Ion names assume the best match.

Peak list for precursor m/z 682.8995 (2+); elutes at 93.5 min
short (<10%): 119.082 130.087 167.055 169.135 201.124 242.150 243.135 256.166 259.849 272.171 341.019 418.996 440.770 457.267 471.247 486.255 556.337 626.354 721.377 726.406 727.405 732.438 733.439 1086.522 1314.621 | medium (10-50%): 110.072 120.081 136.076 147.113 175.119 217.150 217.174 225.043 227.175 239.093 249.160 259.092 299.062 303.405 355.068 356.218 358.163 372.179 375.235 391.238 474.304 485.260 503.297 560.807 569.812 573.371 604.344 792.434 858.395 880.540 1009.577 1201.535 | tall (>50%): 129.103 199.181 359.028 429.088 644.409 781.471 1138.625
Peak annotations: 110.072 imm H, 175.119 y(1), 199.181 a(2), 201.124 VT internal, 227.175 b(2), 243.135 IE internal, 259.092 EE internal, 356.218 b(3), 358.163 EEV internal, 372.179 IEE internal, 375.235 y(3), 391.238 y(7)++, 440.770 y(8)++, 457.267 a(4), 471.247 IEEV internal, 474.304 y(4), 485.260 b(4), 560.807 y(10)-H2O++, 569.812 y(10)++, 573.371 y(5), 626.354 y(11)++, 644.409 y(6), 781.471 y(7), 792.434 b(7), 880.540 y(8), 1009.577 y(9), 1138.625 y(10)
First choice: LIEEVHAVVTVR
Chance of being right: 99%
Mods: none
Formula: C61H105N17O18
Precursor neutral mass: 1363.784 Da
Order taken from the database: T10-V11

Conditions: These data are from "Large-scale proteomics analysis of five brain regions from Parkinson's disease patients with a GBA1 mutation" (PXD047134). Biological source: Homo sapiens. Conditions of this sample: material: brain tissue; clinical group: idiopathic Parkinson's disease. Proteins were subjected to digestion with trypsin. Instrument used: Q Exactive HF. Fragmentation used: HCD.